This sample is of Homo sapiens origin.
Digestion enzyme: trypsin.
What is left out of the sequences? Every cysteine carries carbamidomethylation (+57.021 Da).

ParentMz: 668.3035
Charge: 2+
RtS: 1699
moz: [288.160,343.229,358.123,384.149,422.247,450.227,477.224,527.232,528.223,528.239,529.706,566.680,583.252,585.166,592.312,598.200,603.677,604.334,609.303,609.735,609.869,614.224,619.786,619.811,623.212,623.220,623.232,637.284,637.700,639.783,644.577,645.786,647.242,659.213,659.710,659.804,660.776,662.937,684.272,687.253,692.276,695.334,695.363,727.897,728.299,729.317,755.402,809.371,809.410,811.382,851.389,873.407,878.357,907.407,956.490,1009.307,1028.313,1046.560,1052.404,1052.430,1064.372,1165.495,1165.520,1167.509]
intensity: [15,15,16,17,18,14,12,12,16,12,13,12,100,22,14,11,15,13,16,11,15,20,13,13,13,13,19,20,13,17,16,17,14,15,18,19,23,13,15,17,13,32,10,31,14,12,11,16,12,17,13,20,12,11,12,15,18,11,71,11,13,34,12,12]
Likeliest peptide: GIIY[+79.9663]NSGEFQK
Assignment confidence: high
Next best: none
Calculated monoisotopic mass: 1334.5908 Da | Bonds covered: 7 of 10 | Source protein: G2/M phase-specific E3 ubiquitin-protein ligase (G2E3, Q7L622) | Location: 287-297 | Protein's organism: Homo sapiens
Annotated peaks:
  422.25 y3+
  527.23 b4+
  583.25 y9++
  639.78 y10++
  695.33 y6+
  728.30 b6+
  809.37 y7+
  1052.40 y8+
  1165.50 y9+